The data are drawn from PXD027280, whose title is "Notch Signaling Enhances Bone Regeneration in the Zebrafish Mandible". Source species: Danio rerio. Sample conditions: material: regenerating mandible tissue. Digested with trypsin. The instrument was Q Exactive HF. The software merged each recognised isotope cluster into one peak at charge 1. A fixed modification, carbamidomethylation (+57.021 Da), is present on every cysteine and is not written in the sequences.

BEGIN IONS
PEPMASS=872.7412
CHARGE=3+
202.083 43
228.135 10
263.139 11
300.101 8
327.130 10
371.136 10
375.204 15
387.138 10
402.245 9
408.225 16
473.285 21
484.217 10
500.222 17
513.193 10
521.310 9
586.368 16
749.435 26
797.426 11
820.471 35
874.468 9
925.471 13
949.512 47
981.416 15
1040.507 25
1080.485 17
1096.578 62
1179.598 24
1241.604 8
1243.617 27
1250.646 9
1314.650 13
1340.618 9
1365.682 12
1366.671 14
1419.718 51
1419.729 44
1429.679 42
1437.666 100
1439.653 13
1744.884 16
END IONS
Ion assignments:
408.225 y3
521.310 y4
797.426 y6
925.471 y7
1040.507 y8
1340.618 y11
1437.666 y12
981.416 b9
1080.485 b10
300.101 b3-H2O
371.136 b4-H2O
484.217 b5-H2O
327.130 PDN internal
375.204 INF internal
513.193 PDNAD internal
Match: EGMALFM[Oxidation]QGVVPDNADQFEINFK [0.75]; or EGM[Oxidation]ALFMQGVVPDNADQFEINFK [0.15]
Positional isomers that this scan does not fully resolve.
From protein: Si:dkey-151j17.4 (lgals4, A0A0R4II06)
Neutral mass: 2615.202 Da